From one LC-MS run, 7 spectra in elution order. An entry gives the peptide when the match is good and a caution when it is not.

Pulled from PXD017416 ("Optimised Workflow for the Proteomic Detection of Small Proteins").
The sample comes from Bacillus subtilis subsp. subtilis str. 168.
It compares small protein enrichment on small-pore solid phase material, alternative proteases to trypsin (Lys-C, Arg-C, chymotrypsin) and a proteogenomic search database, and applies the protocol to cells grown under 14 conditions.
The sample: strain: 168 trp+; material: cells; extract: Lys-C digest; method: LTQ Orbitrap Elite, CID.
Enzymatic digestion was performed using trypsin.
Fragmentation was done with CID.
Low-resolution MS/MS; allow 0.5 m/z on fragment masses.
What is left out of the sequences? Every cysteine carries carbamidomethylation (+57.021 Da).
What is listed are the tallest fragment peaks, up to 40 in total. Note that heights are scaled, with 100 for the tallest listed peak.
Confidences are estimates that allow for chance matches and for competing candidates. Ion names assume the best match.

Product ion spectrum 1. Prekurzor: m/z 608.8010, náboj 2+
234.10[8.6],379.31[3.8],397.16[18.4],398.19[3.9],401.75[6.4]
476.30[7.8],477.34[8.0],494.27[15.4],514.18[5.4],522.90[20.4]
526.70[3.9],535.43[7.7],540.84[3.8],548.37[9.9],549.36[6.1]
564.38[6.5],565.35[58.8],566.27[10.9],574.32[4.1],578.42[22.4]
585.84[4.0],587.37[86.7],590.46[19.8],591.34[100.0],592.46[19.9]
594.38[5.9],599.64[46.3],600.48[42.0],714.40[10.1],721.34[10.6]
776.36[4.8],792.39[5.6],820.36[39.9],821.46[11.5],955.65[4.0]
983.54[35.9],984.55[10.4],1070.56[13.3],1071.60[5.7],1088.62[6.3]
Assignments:
- y2, 234.10
- y3, 397.16
- y8++, 522.90
- b5, 721.34
- b6, 820.36
- b7, 983.54
- b8, 1070.56
- y3-H2O, 379.31
- a6, 792.39
- precursor-H2O++, 599.64
- y3 isotope, 398.19
- b6 isotope, 821.46
- b7 isotope, 984.55
- b8 isotope, 1071.60
Likeliest peptide: (+43.01)-ERYQTVYSK
Est. probability: 45%

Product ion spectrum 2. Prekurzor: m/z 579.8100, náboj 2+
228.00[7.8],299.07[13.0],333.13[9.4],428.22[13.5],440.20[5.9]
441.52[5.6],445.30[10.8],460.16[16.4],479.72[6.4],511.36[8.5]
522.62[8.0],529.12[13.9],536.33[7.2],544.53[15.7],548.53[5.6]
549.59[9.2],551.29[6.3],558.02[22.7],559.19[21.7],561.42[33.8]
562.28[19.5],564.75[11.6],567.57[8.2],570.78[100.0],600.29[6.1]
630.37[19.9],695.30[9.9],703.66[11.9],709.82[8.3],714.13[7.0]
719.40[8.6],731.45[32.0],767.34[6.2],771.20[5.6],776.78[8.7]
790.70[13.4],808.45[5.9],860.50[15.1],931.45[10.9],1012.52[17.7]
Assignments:
- y4, 445.30
- y6, 630.37
- y7, 731.45
- y8, 860.50
- y9, 931.45
- b2, 228.00
- b3, 299.07
- b4, 428.22
- b6, 600.29
- b10, 1012.52
- precursor-H2O++, 570.78
Likeliest peptide: (+43.01)-AIAETANGQIK
Est. probability: 90%
Modified residues: carbamylation on the N-terminus
Molecular formula: C48H83N15O18
Protein: Uncharacterized protein YvlB (yvlB, O34628)

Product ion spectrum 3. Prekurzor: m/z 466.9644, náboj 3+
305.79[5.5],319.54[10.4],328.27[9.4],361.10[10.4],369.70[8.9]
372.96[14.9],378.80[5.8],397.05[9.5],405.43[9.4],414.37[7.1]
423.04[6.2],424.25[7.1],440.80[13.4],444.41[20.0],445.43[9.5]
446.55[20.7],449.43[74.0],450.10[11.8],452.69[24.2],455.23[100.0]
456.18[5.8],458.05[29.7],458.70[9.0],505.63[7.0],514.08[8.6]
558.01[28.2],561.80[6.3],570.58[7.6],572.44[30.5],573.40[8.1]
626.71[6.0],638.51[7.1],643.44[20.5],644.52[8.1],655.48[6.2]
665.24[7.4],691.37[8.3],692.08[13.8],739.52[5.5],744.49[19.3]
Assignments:
- y4, 444.41
- y5, 572.44
- y6, 643.44
- y7, 744.49
- y7++, 372.96
- y10++, 558.01
- b5, 655.48
- b5++, 328.27
- b6++, 378.80
- b9++, 514.08
- b10++, 570.58
- b3-NH3, 424.25
- b5-NH3, 638.51
- b7-H2O++, 405.43
- y5 isotope, 573.40
- y6 isotope, 644.52
Likeliest peptide: (+43.01)-KIRLTTAQALIK
Est. probability: 75%
Other candidates: K(+43.01)IRLTTAQALIK (15%)
Protein: 3D-(3,5/4)-trihydroxycyclohexane-1,2-dione hydrolase (iolD, P42415)

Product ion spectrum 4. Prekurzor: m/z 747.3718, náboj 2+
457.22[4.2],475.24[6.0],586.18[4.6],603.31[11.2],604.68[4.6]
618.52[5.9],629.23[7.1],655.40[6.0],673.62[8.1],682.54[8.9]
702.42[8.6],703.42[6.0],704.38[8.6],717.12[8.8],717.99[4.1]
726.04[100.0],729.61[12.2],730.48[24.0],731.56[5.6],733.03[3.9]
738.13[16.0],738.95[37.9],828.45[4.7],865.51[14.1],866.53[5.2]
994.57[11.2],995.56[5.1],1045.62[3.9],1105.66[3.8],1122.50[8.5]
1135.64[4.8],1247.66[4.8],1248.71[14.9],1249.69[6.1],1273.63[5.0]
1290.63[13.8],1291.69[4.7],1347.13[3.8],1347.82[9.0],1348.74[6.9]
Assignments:
- y4, 475.24
- y5, 603.31
- y6, 702.42
- y7, 865.51
- y8, 994.57
- y9, 1122.50
- y10++, 618.52
- y11++, 682.54
- b5, 629.23
- b10, 1290.63
- b11, 1347.82
- y4-H2O, 457.22
- y9-NH3, 1105.66
- b10-NH3, 1273.63
- y7 isotope, 866.53
- y8 isotope, 995.56
- b10 isotope, 1291.69
- b11 isotope, 1348.74
Likeliest peptide: (+43.01)-SQLQEYVQRDGK
Est. probability: 85%
Modified residues: carbamylation on the N-terminus
Molecular formula: C62H100N20O23
Protein: Ribonuclease 3 (rnc, P51833)

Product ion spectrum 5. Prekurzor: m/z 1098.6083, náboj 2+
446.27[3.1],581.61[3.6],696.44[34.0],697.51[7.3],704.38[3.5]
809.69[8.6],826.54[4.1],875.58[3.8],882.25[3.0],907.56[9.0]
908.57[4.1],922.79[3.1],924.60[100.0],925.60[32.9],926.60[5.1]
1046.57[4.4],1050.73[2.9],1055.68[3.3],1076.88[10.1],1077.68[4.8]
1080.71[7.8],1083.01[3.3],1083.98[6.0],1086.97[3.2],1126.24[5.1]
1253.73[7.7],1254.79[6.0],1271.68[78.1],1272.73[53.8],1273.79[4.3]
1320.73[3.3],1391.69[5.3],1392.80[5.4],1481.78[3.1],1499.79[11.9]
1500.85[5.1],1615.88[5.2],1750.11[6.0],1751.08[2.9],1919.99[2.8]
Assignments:
- y4, 446.27
- y9, 875.58
- y11, 1046.57
- y13, 1271.68
- y15, 1499.79
- b5, 581.61
- b6, 696.44
- b7, 809.69
- b8, 924.60
- b12, 1320.73
- b13, 1391.69
- b17, 1750.11
- b19, 1919.99
- y13-H2O, 1253.73
- y15-H2O, 1481.78
- b8-NH3, 907.56
- b6 isotope, 697.51
- b8-NH3 isotope, 908.57
- b8 isotope, 925.60
- y13-H2O isotope, 1254.79
- y13 isotope, 1272.73
- b13 isotope, 1392.80
- y15 isotope, 1500.85
- b17 isotope, 1751.08
Likeliest peptide: RVLLVDIDPQGNATSGLGIEK as its M+1 isotope
Est. probability: 90%
Modified residues: none
Molecular formula: C95H163N27O32
Protein: Sporulation initiation inhibitor protein Soj (soj, P37522)

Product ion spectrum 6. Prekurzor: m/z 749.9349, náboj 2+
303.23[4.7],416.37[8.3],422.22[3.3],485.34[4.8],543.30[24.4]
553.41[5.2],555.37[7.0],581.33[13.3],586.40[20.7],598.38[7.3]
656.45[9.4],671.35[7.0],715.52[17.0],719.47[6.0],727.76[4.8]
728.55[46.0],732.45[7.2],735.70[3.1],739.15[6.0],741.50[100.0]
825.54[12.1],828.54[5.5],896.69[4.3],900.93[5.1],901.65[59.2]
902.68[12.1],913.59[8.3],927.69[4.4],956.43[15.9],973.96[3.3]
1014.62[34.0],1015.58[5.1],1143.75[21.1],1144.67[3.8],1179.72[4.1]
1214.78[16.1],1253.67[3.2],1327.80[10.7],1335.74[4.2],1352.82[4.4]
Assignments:
- y3, 303.23
- y4, 416.37
- y6, 586.40
- y7, 715.52
- y8, 901.65
- y9, 1014.62
- y10, 1143.75
- y11, 1214.78
- y12, 1327.80
- b4, 485.34
- b5, 598.38
- b7, 913.59
- b11, 1253.67
- b12, 1352.82
- b5-NH3, 581.33
- b10-NH3, 1179.72
- b12-NH3, 1335.74
- y8 isotope, 902.68
- y9 isotope, 1015.58
- y10 isotope, 1144.67
Likeliest peptide: (+43.01)-KLAEIWEGILGVK
Est. probability: 80%
Other candidates: K(+43.01)LAEIWEGILGVK (10%)
Protein: Surfactin synthase subunit 2 (srfAB, Q04747)

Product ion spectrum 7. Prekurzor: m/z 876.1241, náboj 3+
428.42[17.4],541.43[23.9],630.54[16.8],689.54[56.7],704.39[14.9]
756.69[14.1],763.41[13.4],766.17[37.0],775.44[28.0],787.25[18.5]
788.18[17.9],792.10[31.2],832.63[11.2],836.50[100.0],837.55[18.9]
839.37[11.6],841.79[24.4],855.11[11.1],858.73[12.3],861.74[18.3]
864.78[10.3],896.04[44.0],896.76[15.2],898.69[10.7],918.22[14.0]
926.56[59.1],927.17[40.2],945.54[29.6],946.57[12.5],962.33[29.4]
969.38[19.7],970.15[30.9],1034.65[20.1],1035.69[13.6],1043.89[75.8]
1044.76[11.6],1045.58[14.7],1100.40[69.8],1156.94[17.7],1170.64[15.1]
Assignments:
- y6, 689.54
- y7, 836.50
- y13++, 763.41
- y14++, 792.10
- y15++, 841.79
- y17++, 926.56
- y18++, 962.33
- y19++, 1043.89
- y20++, 1100.40
- y21++, 1156.94
- b4, 428.42
- b5, 541.43
- b6, 704.39
- b7, 775.44
- b9, 945.54
- b15++, 766.17
- b17++, 896.04
- b8 or y15-H2O++, 832.63
- y7 isotope, 837.55
- b9 isotope, 946.57
Likeliest peptide: (+43.01)-AAELIYAGIVGDTGRFLFPNTTEK
Est. probability: 85%
Modified residues: carbamylation on the N-terminus
Molecular formula: C119H184N30O37
Protein: Bifunctional oligoribonuclease and PAP phosphatase NrnA (nrnA, O34600)